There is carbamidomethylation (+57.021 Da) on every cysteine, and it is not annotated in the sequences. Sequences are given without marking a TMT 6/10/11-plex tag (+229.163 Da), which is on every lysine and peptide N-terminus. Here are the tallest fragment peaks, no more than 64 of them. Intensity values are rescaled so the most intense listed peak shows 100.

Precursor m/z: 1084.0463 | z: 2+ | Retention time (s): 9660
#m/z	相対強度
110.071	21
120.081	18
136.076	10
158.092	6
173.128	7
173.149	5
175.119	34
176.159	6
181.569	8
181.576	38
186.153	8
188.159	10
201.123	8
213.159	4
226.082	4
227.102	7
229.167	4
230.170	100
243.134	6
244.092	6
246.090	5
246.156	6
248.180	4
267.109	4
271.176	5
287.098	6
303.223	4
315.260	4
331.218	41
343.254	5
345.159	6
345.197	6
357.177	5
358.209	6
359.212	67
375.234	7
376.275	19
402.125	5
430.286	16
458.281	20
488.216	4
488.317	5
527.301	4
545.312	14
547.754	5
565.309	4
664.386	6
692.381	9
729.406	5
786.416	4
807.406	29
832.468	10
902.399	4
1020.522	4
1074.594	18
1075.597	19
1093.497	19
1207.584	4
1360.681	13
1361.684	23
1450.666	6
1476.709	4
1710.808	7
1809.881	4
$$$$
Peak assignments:
mz,ion
120.081,imm. F
158.092,y1-NH3
173.128,LS-CO internal
175.119,y1
201.123,LS internal
213.159,VL internal
226.082,EN-H2O internal
230.170,cleaved tag
243.134,LE internal
244.092,EN internal
246.090,NM internal
271.176,y2-NH3
287.098,DGN internal
331.218,a1
345.159,NMV internal
357.177,LEN internal
358.209,y3-NH3
359.212,b1
375.234,y3
402.125,DGND internal
430.286,a2
458.281,b2
488.216,LENM internal
488.317,y4
527.301,b3-H2O
545.312,b3
664.386,a4
692.381,b4
807.406,b5
832.468,y7
1074.594,y9
1075.597,y9 iso1
1093.497,b8
1360.681,y12
Potential peptides:
1. EVSFDGNDLENMVLSLR (confident, 99%)
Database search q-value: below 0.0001 | Protein: HECT domain E3 ubiquitin protein ligase 4 (Hectd4, E9Q2E4) | Protein positions: 1431-1447 | Protein's organism: Mus musculus | Neutral mass: 2166.078 Da | Stretches of unproven order: G6-D8, L9-E10, N11-V13, S15-L16

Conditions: Organism of origin: Mus musculus. Sample details: strain: C57BL/6J background; material: hippocampus; time: postnatal day 20; extract: total proteome (phospho-enrichment flow-through), high-pH reversed-phase fraction; tmt mix: 5 control and 5 Ndr1/2 double knockout hippocampi; fraction: high-pH fraction 4. Enzymatic digestion was performed using trypsin. Instrument: Orbitrap Eclipse, HCD.